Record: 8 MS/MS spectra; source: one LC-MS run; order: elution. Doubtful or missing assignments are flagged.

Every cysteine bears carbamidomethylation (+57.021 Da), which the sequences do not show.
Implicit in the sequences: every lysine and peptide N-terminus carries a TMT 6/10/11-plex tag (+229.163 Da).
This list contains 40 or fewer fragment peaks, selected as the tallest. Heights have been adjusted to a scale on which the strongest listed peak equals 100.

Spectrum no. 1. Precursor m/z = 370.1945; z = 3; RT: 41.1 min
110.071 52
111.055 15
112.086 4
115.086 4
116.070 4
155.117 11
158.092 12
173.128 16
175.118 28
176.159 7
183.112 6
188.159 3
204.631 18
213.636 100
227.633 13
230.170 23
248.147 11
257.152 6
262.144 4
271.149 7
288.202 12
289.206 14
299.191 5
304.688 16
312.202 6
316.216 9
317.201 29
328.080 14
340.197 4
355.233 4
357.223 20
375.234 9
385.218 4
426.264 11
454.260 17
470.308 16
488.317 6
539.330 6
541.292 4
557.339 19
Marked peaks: y1 +R 175.118 | y2 +I 288.202 | b1 +S 317.201 | b2 +H 454.260 | b2(2+) 227.633 | b3 +S 541.292 | b3(2+) 271.149 | y1-NH3 158.092 | y3-H3PO4 357.223 | y4-H3PO4 470.308 | y5-H3PO4 557.339 | b3-H2O(2+) 262.144 | a1 289.206 | a2 426.264 | imm. H 110.071 | imm. R-NH3 112.086 | cleaved tag 230.170
Best match: SHSLS(+79.97)IR (confidence 70%) or SHS(+79.97)LSIR (confidence 30%)
The fragments leave the site open.
Protein match: WD repeat-containing protein 37 (WDR37, Q9Y2I8)

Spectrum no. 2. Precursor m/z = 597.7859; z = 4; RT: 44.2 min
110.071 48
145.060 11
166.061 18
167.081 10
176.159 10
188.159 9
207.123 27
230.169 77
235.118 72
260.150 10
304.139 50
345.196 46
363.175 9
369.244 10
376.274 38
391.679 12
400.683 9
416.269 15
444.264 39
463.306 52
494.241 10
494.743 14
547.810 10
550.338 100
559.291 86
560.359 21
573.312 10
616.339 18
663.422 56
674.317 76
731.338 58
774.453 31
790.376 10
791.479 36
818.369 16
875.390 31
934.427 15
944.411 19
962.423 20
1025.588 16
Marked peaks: y1 +K 376.274 | y2 +S 463.306 | y3 +S 550.338 | y4 +L 663.422 | y5 +Q 791.479 | y7 +PH 1025.588 | b1 +D 345.196 | b2 +V 444.264 | b3 +D 559.291 | b4 +D 674.317 | b5 +G 731.338 | b6 +S 818.369 | b7 +G 875.390 | b8 +S 962.423 | y5-NH3 774.453 | y8-H3PO4(2+) 547.810 | y9-H3PO4(2+) 616.339 | b8-H2O 944.411 | a2 416.269 | a6 790.376 | a8 934.427 | internal GS 145.060 | internal PH-CO 207.123 | internal PH 235.118 | internal PHQ 363.175 | imm. H 110.071 | cleaved tag 230.169
Best match: DVDDGSGSPHS(+79.97)PHQLSSK (confidence 99%)
Cleavages seen: 14 of 17
Protein match: Serine/threonine-protein kinase WNK1 (WNK1, Q9H4A3)

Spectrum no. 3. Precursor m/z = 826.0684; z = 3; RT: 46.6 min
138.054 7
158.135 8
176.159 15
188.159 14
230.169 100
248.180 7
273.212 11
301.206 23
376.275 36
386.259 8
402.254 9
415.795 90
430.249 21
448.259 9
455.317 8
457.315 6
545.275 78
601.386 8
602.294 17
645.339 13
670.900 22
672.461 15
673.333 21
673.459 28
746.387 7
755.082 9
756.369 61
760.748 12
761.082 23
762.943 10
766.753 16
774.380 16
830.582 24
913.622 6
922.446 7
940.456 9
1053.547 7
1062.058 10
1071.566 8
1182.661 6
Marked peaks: y1 +K 376.275 | y3 +PK 830.582 | y3(2+) 415.795 | b1 +A 301.206 | b2 +E 430.249 | b3 +D 545.275 | b4 +G 602.294 | b5 +A 673.333 | b6 +T 774.380 | y4-H3PO4 913.622 | y4-H3PO4(2+) 457.315 | y8-H3PO4(2+) 670.900 | b6-H2O 756.369 | b8-H3PO4 940.456 | a1 273.212 | a2 402.254 | a5 645.339 | a6 746.387 | internal PK 455.317 | cleaved tag 230.169
Best match: AEDGATPS(+79.97)PSNET(+79.97)PKK (confidence 70%) or AEDGAT(+79.97)PSPSNET(+79.97)PKK (confidence 30%)
The fragments leave the site open.
Protein match: Myristoylated alanine-rich C-kinase substrate (MARCKS, P29966)

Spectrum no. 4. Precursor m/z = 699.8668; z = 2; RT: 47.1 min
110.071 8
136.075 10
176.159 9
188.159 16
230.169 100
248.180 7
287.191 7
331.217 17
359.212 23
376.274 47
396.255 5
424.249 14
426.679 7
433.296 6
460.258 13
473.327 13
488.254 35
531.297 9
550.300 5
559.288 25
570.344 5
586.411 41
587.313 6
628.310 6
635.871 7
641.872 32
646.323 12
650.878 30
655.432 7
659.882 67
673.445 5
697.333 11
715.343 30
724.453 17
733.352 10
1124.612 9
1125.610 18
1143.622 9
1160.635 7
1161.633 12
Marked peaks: y1 +K 376.274 | y3 +PL 586.411 | b1 +E 359.212 | b2 +E 488.254 | b3 +A 559.288 | b4 +S 646.323 | y4-H3PO4 655.432 | b4-H2O 628.310 | b5-H3PO4 715.343 | a1 331.217 | a2 460.258 | a3 531.297 | prec-H3PO4(2+) 650.878 | cleaved tag 230.169
Best match: EEASS(+79.97)PLK (confidence 90%) or EEAS(+79.97)SPLK (confidence 5%)
The fragments leave the site open.
Cleavages seen: 6 of 7
Protein match: Arginine-glutamic acid dipeptide repeats protein (RERE, Q9P2R6)

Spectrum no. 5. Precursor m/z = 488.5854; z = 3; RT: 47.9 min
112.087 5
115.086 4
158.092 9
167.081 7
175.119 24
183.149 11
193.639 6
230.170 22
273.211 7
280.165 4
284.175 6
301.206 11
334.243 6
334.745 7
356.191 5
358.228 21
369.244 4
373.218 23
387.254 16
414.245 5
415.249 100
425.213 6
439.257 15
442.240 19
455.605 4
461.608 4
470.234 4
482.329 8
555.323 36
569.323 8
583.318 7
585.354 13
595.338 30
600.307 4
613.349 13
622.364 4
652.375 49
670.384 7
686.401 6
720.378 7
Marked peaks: y1 +R 175.119 | y3 +PT 373.218 | b1 +A 301.206 | b2 +G 358.228 | b3 +G 415.249 | b5 +PT 613.349 | y1-NH3 158.092 | y3-NH3 356.191 | y4-H3PO4 442.240 | y5-H3PO4 555.323 | y6-H3PO4 652.375 | b5-H2O 595.338 | a1 273.211 | a3 387.254 | a5 585.354 | imm. R-NH3 112.087 | cleaved tag 230.170
Best match: AGGPTTPLS(+79.97)PTR (confidence 98%)
Cleavages seen: 6 of 11
Protein match: Lamin-B1 (LMNB1, P20700)

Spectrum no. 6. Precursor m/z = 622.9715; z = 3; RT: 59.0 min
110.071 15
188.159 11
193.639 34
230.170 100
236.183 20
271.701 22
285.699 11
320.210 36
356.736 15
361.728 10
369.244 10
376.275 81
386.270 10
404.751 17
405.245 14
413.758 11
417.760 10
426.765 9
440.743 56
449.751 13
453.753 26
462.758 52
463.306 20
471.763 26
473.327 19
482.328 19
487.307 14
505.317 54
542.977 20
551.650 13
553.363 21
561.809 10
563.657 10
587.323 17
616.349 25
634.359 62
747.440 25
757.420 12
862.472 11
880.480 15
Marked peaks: y1 +K 376.275 | y2 +E 505.317 | y3 +E 634.359 | y4 +I 747.440 | y5 +D 862.472 | b1 +R 386.270 | b1(2+) 193.639 | b3(2+) +LA 285.699 | y2-H2O 487.307 | y3-H2O 616.349 | b2-NH3 482.328 | b3-NH3 553.363 | b4-H3PO4(2+) 320.210 | cleaved tag 230.170
Best match: RLAS(+79.97)TS(+79.97)DIEEK (confidence 80%) or RLAS(+79.97)T(+79.97)SDIEEK (confidence 20%)
The fragments leave the site open.
Protein match: Protein phosphatase 1 regulatory subunit 12A (PPP1R12A, O14974)

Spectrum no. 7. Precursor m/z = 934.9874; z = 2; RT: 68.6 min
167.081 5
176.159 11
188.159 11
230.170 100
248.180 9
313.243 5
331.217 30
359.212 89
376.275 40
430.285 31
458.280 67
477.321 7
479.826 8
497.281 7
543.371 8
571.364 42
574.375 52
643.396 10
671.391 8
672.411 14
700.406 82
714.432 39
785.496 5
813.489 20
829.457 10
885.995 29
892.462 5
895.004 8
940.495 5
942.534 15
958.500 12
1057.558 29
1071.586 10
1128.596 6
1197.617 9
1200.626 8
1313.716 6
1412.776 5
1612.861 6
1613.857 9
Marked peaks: y1 +K 376.275 | y2 +T 477.321 | y3 +P 574.375 | b1 +E 359.212 | b2 +V 458.280 | b3 +I 571.364 | b4 +E 700.406 | b5 +I 813.489 | b6 +E 942.534 | b7 +D 1057.558 | b8 +A 1128.596 | y4-H3PO4 643.396 | y5-H3PO4 714.432 | y6-H3PO4 829.457 | y7-H3PO4 958.500 | y8-H3PO4 1071.586 | y9-H3PO4 1200.626 | y10-H3PO4 1313.716 | y11-H3PO4 1412.776 | b9-H3PO4 1197.617 | a1 331.217 | a2 430.285 | a3 543.371 | a4 672.411 | a5 785.496 | prec-H3PO4(2+) 885.995 | cleaved tag 230.170
Best match: EVIEIEDAS(+79.97)PTK (confidence 99%)
Cleavages seen: 11 of 11
Protein match: Transcriptional regulator ATRX (ATRX, P46100)

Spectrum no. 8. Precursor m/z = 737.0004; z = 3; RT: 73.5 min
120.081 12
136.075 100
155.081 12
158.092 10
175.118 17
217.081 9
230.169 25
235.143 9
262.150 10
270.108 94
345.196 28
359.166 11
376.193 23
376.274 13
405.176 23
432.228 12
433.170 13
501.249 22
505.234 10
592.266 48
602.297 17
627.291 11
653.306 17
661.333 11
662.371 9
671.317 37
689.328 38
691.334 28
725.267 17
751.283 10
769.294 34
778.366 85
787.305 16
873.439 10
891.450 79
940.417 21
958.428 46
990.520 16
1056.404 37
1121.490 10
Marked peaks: y1 +R 175.118 | y2 +S 262.150 | y3 +N 376.193 | y4 +E 505.234 | y5 +S 592.266 | y6 +V 691.334 | y7 +S 778.366 | y8 +L 891.450 | y9 +V 990.520 | b1 +D 345.196 | b2 +S 432.228 | b5 +S(+79.97)TS 787.305 | b8 +PGD 1056.404 | y1-NH3 158.092 | y3-NH3 359.166 | y8-H2O 873.439 | b3-H3PO4 501.249 | b4-H3PO4 602.297 | b5-H3PO4 689.328 | b5-H2O 769.294 | b8-H3PO4 958.428 | b9-H3PO4 1121.490 | internal PG 155.081 | internal SE 217.081 | internal PGD 270.108 | internal PGDY 433.170 | imm. Y 136.075 | cleaved tag 230.169
Best match: DSS(+79.97)TSPGDYVLSVSENSR (confidence 75%) or DSSTS(+79.97)PGDYVLSVSENSR (confidence 10%) or DSST(+79.97)SPGDYVLSVSENSR (confidence 10%)
The fragments leave the site open.
Protein match: Adapter molecule crk (CRK, P46108)

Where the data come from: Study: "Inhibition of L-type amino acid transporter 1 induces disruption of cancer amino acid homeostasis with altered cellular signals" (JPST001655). The sample derives from Homo sapiens. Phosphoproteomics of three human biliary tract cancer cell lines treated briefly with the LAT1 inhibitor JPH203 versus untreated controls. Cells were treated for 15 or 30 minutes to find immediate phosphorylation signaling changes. Sample conditions: material: biliary tract cancer cells; strain: KKU-055; time: 30 min; extract: Fe(III)-IMAC phosphopeptide enrichment. Proteolytic enzyme: trypsin. Run on Q Exactive.